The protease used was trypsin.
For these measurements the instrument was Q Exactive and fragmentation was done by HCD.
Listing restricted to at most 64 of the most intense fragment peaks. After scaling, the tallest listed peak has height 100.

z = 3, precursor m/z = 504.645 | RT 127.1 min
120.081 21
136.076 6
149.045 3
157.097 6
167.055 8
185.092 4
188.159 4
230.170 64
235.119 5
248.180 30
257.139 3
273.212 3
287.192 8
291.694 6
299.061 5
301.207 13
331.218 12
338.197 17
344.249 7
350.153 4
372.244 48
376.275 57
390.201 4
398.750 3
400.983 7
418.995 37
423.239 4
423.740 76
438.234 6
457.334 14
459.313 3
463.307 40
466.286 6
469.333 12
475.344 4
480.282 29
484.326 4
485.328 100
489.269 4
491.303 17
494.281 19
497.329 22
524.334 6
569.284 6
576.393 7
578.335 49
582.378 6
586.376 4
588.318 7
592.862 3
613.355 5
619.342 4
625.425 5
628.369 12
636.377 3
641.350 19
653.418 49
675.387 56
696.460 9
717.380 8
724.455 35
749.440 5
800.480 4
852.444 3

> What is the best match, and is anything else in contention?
{"[TMT6plex]-AAIPAALPSDK[TMT6plex]": "99%"}

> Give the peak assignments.
376.275 (y1), 491.303 (y2), 578.335 (y3), 675.387 (y4), 338.197 (y4++), 301.207 (b1), 372.244 (b2), 485.328 (b3), 582.378 (b4), 653.418 (b5), 724.455 (b6), 273.212 (a1), 344.249 (a2), 457.334 (a3), 625.425 (a5), 696.460 (a6), 157.097 (int. PS-CO), 185.092 (int. PS), 230.170 (cleaved tag)

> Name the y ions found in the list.
y1, y2, y3 and y4.

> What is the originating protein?
Sterol 26-hydroxylase, mitochondrial (CYP27A1, Q02318), residues 29 to 39.

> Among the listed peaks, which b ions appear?
b1, b2, b3, b4, b5 and b6.

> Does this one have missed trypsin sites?
No missed cleavages.